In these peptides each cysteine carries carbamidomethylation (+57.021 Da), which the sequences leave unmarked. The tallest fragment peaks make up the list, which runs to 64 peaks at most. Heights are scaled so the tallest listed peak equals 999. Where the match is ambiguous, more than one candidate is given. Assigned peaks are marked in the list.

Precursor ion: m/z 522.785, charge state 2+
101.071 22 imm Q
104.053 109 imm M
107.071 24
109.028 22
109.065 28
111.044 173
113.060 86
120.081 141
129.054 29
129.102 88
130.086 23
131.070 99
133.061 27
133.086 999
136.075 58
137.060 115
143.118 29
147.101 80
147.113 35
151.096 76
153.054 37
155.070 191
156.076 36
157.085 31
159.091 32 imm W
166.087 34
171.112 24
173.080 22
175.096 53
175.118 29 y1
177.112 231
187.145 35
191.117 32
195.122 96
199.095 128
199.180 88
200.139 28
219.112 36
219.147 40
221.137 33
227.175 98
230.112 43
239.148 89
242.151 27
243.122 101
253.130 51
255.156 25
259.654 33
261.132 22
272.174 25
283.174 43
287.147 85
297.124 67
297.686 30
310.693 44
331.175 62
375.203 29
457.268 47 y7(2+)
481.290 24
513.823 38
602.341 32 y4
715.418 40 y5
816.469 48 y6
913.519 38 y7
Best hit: MPTIQLWR
Confidence in the match: strong
Formula: C48H77N13O11S
Bond coverage: 5 of 7
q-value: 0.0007
Measured neutral mass: 1043.555 Da

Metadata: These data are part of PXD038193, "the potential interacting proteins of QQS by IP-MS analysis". Sample: Arabidopsis thaliana. The sample: material: anthers; time: flower stage 12-15; genotype: QQS overexpression (35S:QQS-GFP); extract: anti-GFP immunoprecipitation. Protease used: trypsin. Setup: LTQ, HCD.